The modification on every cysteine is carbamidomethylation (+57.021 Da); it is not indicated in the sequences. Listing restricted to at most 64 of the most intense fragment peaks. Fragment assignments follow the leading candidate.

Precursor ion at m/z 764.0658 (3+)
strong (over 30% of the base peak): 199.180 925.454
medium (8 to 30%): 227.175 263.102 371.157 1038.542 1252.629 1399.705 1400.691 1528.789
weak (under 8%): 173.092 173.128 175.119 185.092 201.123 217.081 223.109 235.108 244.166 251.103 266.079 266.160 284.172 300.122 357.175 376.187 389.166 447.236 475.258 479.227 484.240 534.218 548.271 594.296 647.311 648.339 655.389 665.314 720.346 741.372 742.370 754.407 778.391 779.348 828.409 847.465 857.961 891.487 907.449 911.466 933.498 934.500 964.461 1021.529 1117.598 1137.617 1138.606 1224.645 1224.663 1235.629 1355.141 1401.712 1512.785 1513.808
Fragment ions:
m/z 284.17: y2
m/z 447.24: y3
m/z 594.30: y4
m/z 741.37: y5
m/z 828.41: y6
m/z 925.45: y7
m/z 1137.62: y9
m/z 1399.71: y11
m/z 1512.79: y12
m/z 907.45: y15(2+)
m/z 227.18: b2
m/z 778.39: b7
m/z 891.49: b8
m/z 1038.54: b9
m/z 1252.63: b11
m/z 266.16: y2-H2O
m/z 1021.53: y8-NH3
m/z 1235.63: y10-NH3
m/z 199.18: a2
m/z 1224.65: a11
m/z 173.09: internal TA
m/z 185.09: internal PS
m/z 217.08: internal SE
m/z 223.11: internal YS-CO
m/z 235.11: internal SF
m/z 251.10: internal YS
m/z 263.10: internal FD
m/z 376.19: internal IFD
m/z 389.17: internal SETA
m/z 475.26: internal IFDV
m/z 479.23: internal PSFF
m/z 779.35: internal PSFFYH
Putative peptide: LIYSETAIFDVLPSFFYHK [99%]
Modifications: none
Chemical formula: C113H160N22O29
Calculated mass: 2289.1722 Da
Matched intensity: 72%
Bond coverage: 13 of 18
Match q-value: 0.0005
Order not shown by the fragments: Y3-S4, E5-A7, H18-K19

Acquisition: This one is from Nematostella vectensis. The digesting enzyme was trypsin. Data were collected on Q Exactive. The peak lists were processed by MaxQuant, which moves fragments of known charge to their 1+ m/z.